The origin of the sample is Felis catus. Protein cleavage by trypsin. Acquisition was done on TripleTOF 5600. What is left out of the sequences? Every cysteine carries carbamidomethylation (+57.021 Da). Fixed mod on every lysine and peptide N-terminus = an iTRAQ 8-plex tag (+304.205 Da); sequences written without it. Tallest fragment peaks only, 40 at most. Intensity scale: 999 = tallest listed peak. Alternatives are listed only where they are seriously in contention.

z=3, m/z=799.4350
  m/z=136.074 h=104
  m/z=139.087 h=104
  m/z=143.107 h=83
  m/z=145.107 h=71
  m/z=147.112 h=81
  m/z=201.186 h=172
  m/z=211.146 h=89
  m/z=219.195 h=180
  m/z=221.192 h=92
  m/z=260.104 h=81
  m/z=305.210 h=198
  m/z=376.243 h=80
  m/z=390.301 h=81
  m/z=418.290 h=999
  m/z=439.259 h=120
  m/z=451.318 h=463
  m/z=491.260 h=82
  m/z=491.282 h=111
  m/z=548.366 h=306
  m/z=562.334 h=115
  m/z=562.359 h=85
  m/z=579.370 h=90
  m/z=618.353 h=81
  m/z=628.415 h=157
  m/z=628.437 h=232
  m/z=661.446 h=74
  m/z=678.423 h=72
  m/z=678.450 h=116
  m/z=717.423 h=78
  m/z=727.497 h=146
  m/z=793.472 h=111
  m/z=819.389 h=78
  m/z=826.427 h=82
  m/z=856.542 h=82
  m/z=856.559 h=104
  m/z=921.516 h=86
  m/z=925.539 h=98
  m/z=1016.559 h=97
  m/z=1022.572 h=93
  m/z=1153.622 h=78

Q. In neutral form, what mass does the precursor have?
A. 2395.283 Da [(m/z − 1.00728) × 3].

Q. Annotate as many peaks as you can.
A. 260.104 is int CV; 305.210 is whole tag; 390.301 is a1; 418.290 is b1; 451.318 is y1; 562.359 is y2-NH3; 579.370 is y2; 628.437 is b3; 678.450 is y3; 727.497 is b4; 793.472 is y4; 856.542 is b5; 921.516 is y5; 1016.559 is b6; 1022.572 is y6; 1153.622 is y7

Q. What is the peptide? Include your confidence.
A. {"LPLVECVQMTQDVQK": 0.99}

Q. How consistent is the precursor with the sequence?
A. Against the calculated m/z of 799.4428, the error is -9.7 ppm.

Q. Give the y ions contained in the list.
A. y1, y2, y3, y4, y5, y6 and y7.

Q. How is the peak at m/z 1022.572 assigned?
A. The peak at m/z 1022.572 comes from y6, that is, the last 6 residues (TQDVQK), charge 1+.

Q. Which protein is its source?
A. ATP-dependent 6-phosphofructokinase (PFKP, A0ABI7YTJ9), residues 487 to 501.